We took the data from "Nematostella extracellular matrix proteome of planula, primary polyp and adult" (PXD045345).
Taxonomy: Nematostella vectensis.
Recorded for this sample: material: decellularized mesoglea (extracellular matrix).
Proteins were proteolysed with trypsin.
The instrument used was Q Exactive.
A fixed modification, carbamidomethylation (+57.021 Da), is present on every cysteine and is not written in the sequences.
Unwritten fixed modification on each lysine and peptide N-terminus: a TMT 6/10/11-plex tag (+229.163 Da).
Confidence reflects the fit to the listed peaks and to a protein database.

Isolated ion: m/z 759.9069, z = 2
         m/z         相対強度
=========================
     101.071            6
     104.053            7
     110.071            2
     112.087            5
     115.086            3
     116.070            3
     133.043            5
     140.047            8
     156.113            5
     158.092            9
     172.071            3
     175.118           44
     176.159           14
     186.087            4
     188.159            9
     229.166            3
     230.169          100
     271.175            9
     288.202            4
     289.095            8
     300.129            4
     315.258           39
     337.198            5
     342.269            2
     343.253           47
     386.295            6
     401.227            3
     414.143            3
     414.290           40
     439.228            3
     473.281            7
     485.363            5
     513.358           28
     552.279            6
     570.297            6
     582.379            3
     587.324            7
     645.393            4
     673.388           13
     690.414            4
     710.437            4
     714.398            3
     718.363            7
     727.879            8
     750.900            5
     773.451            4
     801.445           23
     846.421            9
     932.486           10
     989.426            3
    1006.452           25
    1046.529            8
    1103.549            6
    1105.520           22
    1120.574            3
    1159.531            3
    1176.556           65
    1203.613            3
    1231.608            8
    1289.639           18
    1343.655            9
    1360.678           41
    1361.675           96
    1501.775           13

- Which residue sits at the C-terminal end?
  Residue: arginine (R).

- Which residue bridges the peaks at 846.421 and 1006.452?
  Difference 160.031, in line with cysteine (C) with carbamidomethylation (residue mass 160.031).

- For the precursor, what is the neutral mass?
  A neutral mass of 1517.799 Da follows from (m/z − 1.00728) × 2.

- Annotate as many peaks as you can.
  101.071 is imm. Q; 104.053 is imm. M; 112.087 is imm. R-NH3; 133.043 is imm. C(cam); 158.092 is y1-NH3; 172.071 is int(NG); 175.118 is y1; 186.087 is int(GQ); 230.169 is cleaved tag; 271.175 is y2-NH3; 288.202 is y2; 289.095 is int(CQ); 300.129 is int(NGQ); 315.258 is a1; 343.253 is b1; 386.295 is a2; 414.290 is b2; 473.281 is y4; 485.363 is a3; 513.358 is b3; 570.297 is y5-NH3; 587.324 is y5; 645.393 is a4; 673.388 is b4; 718.363 is y6; 750.900 is precursor-H2O++; 773.451 is a5; 801.445 is b5; 846.421 is y7; 932.486 is b6; 989.426 is y8-NH3; 1006.452 is y8; 1046.529 is b7; 1103.549 is b8; 1105.520 is y9; 1159.531 is y10-NH3; 1176.556 is y10; 1203.613 is a9; 1231.608 is b9

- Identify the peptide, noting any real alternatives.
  {"IAVCQMNGQLR": "99%"}

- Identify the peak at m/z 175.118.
  At m/z 175.118 the ion is y1, which denotes the last residue (R), charge 1+.

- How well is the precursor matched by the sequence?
  The deviation from the calculated m/z of 759.9077 is -1.1 ppm.

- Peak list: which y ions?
  y1, y2, y4, y5, y6, y7, y8, y9 and y10.